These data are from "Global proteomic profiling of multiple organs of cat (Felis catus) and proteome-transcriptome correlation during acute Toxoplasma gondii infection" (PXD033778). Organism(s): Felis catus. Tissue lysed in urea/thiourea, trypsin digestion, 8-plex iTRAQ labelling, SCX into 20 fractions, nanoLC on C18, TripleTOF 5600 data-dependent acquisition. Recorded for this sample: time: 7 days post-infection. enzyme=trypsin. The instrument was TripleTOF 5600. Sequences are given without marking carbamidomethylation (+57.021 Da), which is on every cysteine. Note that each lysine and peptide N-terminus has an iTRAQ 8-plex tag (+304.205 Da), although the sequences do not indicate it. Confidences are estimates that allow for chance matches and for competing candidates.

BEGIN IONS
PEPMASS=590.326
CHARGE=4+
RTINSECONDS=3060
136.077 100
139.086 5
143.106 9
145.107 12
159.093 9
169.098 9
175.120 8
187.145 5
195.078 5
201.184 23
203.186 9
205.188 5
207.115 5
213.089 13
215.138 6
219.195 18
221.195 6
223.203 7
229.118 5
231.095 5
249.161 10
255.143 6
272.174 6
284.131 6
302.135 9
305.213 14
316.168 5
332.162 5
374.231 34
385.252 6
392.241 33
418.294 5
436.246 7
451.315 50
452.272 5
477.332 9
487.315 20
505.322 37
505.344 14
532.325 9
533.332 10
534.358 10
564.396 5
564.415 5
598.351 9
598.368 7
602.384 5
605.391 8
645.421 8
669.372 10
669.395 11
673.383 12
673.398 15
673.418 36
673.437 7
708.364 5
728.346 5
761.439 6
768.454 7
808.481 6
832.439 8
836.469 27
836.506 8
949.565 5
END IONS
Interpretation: SIPAYLAETLYYAM[+15.9949]K, probability 0.99
Elemental formula: C96[13C]14H172N22[15N]2O30S | Intensity explained: 54% | Source protein: Annexin (ANXA5, A0ABI7XV86) | Protein positions: 248-262 | Precursor neutral mass: 2357.275 Da | Order taken from the database: A7-Y11
Interpreted peaks: {"y1 +K": 451.315, "y2 +M[+15.9949]": 598.351, "y3 +A": 669.395, "y4 +Y": 832.439, "b1 +S": 392.241, "b2 +I": 505.322, "b3 +P": 602.384, "b4 +A": 673.418, "b5 +Y": 836.469, "b6 +L": 949.565, "y3-CH4SO": 605.391, "y4-CH4SO": 768.454, "b2-H2O": 487.315, "a2": 477.332, "a4": 645.421, "a5": 808.481, "internal-PA": 169.098, "internal-TL-CO": 187.145, "internal-TL": 215.138, "internal-ET": 231.095, "internal-AET": 302.135, "Y immonium": 136.077, "cleaved tag": 305.213}